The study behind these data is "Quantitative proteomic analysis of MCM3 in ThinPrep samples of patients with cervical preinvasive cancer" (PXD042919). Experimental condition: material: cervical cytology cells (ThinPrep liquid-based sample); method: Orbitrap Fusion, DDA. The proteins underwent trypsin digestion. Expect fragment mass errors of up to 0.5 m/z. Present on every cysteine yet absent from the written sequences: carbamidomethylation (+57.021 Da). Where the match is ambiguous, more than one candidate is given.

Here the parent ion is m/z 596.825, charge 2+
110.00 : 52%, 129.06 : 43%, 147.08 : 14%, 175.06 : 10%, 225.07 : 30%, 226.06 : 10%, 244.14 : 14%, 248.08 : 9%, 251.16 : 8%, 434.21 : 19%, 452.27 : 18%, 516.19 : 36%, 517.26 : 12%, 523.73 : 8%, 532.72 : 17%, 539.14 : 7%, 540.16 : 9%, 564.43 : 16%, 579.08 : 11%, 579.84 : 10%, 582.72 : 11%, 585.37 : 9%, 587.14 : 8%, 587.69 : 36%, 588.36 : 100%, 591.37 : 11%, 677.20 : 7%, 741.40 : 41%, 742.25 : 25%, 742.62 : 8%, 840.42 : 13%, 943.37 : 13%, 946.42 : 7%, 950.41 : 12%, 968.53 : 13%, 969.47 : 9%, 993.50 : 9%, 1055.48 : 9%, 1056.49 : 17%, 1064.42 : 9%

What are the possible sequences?
HSKVPQPGNTK (secure, 99%)

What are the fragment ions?
129.06 y1-H2O; 147.08 y1; 225.07 b2; 248.08 y2; 434.21 b4-H2O; 452.27 b4; 516.19 y5; 517.26 y5 iso1; 523.73 b10++; 587.69 parent-H2O++; 677.20 b6; 741.40 y7; 742.25 y7 iso1; 840.42 y8; 968.53 y9; 969.47 y9 iso1; 1055.48 y10